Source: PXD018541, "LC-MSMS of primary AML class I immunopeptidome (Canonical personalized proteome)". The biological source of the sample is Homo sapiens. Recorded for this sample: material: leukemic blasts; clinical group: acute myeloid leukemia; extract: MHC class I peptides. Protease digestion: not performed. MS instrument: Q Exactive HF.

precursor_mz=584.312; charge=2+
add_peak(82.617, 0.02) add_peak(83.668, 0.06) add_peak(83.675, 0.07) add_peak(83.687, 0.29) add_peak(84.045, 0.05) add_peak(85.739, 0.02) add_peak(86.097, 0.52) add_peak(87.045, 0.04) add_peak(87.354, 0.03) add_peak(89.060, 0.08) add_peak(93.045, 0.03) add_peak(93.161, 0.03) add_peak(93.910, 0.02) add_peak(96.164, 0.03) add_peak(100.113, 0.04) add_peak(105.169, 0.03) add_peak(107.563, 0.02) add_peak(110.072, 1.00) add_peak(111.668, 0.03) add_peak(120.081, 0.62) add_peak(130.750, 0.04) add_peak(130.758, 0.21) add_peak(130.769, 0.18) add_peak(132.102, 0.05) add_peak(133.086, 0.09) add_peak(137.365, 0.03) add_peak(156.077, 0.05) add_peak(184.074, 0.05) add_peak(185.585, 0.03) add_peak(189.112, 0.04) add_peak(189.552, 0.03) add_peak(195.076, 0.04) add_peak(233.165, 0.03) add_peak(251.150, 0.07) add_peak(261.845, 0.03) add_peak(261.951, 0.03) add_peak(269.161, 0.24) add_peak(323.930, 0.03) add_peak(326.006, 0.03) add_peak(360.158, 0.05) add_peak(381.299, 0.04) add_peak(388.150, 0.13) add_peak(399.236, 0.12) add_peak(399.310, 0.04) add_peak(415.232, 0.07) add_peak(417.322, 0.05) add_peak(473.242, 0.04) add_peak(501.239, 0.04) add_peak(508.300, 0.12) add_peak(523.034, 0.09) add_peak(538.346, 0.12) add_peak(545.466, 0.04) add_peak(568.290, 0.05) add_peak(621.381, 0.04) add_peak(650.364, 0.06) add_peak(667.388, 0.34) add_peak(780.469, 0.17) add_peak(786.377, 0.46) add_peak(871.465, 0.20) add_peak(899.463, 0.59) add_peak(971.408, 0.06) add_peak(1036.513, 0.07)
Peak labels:
132.10	y1
269.16	y2
538.35	y4
667.39	y5
780.47	y6
388.15	b3
501.24	b4
786.38	b6
899.46	b7
1036.51	b8
251.15	y2-18
650.36	y5-17
84.05	a1
360.16	a3
473.24	a4
871.47	a7
399.24	LER internal
86.10	immonium L/I
110.07	immonium H
120.08	immonium F
Ranked matches:
- (pyro)-QEFLERIHL - 0.99
Modified residues: cyclisation to pyroglutamate on the N-terminus; Matched intensity: 67%; Neutral mass: 1166.609 Da